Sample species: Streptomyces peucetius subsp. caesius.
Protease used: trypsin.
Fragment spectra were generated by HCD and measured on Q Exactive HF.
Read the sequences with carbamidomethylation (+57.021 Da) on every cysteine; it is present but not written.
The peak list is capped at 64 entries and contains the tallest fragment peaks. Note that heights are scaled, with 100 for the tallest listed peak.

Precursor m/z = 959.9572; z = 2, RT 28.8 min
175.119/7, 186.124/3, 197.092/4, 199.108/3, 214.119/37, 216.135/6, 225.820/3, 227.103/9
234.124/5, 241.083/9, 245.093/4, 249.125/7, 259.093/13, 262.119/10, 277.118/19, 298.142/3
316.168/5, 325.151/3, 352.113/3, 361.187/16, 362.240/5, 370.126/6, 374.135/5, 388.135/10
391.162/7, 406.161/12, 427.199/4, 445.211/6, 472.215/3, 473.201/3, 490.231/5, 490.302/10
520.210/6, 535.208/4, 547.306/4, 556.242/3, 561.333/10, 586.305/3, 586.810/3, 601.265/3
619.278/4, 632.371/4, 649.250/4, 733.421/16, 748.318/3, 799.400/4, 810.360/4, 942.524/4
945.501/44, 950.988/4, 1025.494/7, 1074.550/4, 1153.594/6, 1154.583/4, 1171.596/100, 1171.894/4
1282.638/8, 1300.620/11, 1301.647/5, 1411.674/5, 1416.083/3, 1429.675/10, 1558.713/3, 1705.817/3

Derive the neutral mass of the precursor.
Using (m/z − 1.00728) × 2, the mass is 1917.900 Da.

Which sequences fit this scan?
VNFEEEPEPDTAAGASKK (confident)

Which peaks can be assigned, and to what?
a2: 186.124
b2-NH3: 197.092
internal EP-CO: 199.108
b2: 214.119
internal SK: 216.135
internal EP: 227.103
internal NF-CO: 234.124
internal EE-H2O: 241.083
internal FE-CO: 249.125
internal EE: 259.093
internal NF: 262.119
internal FE: 277.118
b3: 361.187
y3: 362.240
internal EEE-H2O: 370.126
internal EEE: 388.135
internal NFE: 391.162
internal FEE: 406.161
b4-H2O: 472.215
b4-NH3: 473.201
b4: 490.231
y5: 490.302
internal FEEE: 535.208
y6: 561.333
y12²⁺: 586.305
y12²⁺ 13C: 586.810
b5-H2O: 601.265
b5: 619.278
y7: 632.371
y8: 733.421
b6: 748.318
y10: 945.501
y11: 1074.550
y12-H2O: 1153.594
y12-NH3: 1154.583
y12: 1171.596
y13-H2O: 1282.638
y13: 1300.620
y14-H2O: 1411.674
y14: 1429.675
y15: 1558.713
y16: 1705.817

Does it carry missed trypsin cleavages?
missed=1; after K17.

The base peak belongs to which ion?
m/z 1171.596 is identified as y12, representing the last 12 residues (PEPDTAAGASKK), charge 1+.

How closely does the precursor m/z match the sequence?
The calculated m/z is 959.9551, so the error is +2.2 ppm.

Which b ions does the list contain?
b2, b3, b4, b5 and b6.